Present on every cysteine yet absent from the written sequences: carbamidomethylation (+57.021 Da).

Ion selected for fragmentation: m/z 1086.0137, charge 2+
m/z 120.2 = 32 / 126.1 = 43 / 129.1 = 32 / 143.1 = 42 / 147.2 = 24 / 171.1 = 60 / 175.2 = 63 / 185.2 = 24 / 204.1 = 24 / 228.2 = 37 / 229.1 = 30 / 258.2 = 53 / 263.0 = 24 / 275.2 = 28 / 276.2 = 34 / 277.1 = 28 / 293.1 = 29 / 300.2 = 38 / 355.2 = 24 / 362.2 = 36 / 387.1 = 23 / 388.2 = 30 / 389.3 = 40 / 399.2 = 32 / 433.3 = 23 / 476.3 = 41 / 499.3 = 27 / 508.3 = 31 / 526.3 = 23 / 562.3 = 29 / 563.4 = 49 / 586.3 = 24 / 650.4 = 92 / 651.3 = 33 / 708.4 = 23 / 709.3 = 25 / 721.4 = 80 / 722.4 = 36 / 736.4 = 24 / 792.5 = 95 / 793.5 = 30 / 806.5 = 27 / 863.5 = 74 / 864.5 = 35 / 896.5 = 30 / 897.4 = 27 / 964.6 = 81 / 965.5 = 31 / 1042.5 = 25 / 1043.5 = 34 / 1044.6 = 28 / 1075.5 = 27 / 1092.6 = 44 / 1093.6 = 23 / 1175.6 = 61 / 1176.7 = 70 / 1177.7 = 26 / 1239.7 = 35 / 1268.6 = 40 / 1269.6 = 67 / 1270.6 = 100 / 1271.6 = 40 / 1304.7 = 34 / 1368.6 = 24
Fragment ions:
  147.2 y1
  276.2 y2
  389.3 y3
  476.3 y4
  563.4 y5
  650.4 y6
  721.4 y7
  792.5 y8
  863.5 y9
  964.6 y10
  1092.6 y11
  1239.7 y12
  1368.6 y13
  171.1 b2
  399.2 b4
  129.1 y1-H2O
  1075.5 y11-NH3
  143.1 a2
  120.2 immonium F
  651.3 y6 isotope
  722.4 y7 isotope
  793.5 y8 isotope
  864.5 y9 isotope
  965.5 y10 isotope
  1093.6 y11 isotope
Top candidate: VALDFEQEM[+15.9949]QTAAASSSLEK - 0.99
Modified residues: oxidation on M9
Elemental formula: C91H147N23O36S
Theoretical neutral mass: 2170.0100 Da
Protein match: Actin (A0A913Y8A7)
Protein's organism: Exaiptasia diaphana
Neutral mass: 2170.013 Da
Cleavage: one end was not made by the enzyme

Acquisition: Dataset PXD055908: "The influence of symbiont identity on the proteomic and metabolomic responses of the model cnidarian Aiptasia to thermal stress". This one is from Exaiptasia diaphana. Digested with trypsin. The instrument in this experiment was Orbitrap Fusion Lumos; ions were fragmented by HCD. Fragment masses are of low resolution, good to about 0.5 m/z.